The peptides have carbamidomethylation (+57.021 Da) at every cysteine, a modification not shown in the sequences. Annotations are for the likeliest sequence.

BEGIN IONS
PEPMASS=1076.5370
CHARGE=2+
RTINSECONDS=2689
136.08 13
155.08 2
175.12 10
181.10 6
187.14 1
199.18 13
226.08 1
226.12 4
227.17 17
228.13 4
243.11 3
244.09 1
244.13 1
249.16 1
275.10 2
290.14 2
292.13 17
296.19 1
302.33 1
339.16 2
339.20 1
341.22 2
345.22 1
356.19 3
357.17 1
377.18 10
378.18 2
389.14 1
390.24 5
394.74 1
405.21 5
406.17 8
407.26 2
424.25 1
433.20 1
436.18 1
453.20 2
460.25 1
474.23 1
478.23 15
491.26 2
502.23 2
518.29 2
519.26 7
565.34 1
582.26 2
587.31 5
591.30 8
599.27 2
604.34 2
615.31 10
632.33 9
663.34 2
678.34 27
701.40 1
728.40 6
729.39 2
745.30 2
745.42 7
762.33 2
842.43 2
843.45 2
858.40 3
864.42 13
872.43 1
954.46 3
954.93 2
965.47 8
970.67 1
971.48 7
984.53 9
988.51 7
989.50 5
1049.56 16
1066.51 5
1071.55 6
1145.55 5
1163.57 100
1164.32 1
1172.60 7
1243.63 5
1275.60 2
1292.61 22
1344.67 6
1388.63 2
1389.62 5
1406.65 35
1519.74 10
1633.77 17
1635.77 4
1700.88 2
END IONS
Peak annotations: y10 1163.57 | y12 1406.65 | y6 678.34 | y11 1292.61 | internal YQ 292.13 | y14 1633.77 | b2 227.17 | y4 478.23 | y7 864.42 | a2 199.18 | imm. Y 136.08 | y13 1519.74 | b5-NH3 615.31 | y3 377.18 | y1 175.12 | b5 632.33 | y8 965.47 | internal YQN 406.17 | y5 591.30 | b6 745.42 | internal LYQN 519.26 | b8-NH3 971.48 | b8 988.51 | b6-NH3 728.40 | y12-NH3 1389.62 | internal LYQ 405.21 | b3 390.24 | y9 1066.51 | y10-H2O 1145.55 | internal NL 228.13 | internal QN 243.11 | internal QNL 356.19 | b4 518.29 | y12-H2O 1388.63 | y2 290.14 | a5 604.34 | internal LNE-H2O 339.16 | b7-NH3 842.43 | internal NE 244.09 | y15-H2O²⁺ 872.43 | internal NE-H2O 226.08 | internal LNE 357.17
Top hit: ILYQNLNEPTTWSLTSDR isolated at M+1 (90%)
Theoretical neutral mass: 2150.0644 Da; Protein's organism: Homo sapiens

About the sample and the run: The sample was prepared from Homo sapiens. Enzyme: trypsin. The peptide ions were fragmented by HCD.